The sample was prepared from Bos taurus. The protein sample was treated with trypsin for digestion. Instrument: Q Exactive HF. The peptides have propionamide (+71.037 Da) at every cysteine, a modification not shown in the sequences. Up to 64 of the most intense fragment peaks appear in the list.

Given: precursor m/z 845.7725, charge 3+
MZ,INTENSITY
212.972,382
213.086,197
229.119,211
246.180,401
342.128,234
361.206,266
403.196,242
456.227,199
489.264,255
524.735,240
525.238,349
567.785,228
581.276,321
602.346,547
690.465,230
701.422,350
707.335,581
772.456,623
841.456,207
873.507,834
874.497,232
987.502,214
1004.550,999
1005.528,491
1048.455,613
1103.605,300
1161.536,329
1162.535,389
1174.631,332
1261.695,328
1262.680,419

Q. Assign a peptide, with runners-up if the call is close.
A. GGFKDTTPDELLSAVMTAVLQDVK (prob. 99%)

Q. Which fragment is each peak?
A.
| m/z | ion |
|---|---|
| 213.086 | int. PD |
| 246.180 | y(2) |
| 342.128 | int. PDE |
| 361.206 | y(3) |
| 489.264 | y(4) |
| 524.735 | b(10)^2 |
| 581.276 | b(11)^2 |
| 602.346 | y(5) |
| 701.422 | y(6) |
| 707.335 | b(7) |
| 772.456 | y(7) |
| 873.507 | y(8) |
| 987.502 | y(9)-17 |
| 1004.550 | y(9) |
| 1048.455 | b(10) |
| 1103.605 | y(10) |
| 1161.536 | b(11) |
| 1162.535 | b(11)+i |
| 1174.631 | y(11) |
| 1261.695 | y(12) |

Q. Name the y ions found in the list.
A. y2, y3, y4, y5, y6, y7, y8, y9, y10, y11 and y12.

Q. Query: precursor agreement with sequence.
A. Computed m/z 845.7719, giving +0.7 ppm error.

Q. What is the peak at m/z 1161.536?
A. The signal at m/z 1161.536 is annotated b(11): the first 11 residues (GGFKDTTPDEL), charge 1+.

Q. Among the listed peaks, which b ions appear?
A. b7, b10 and b11.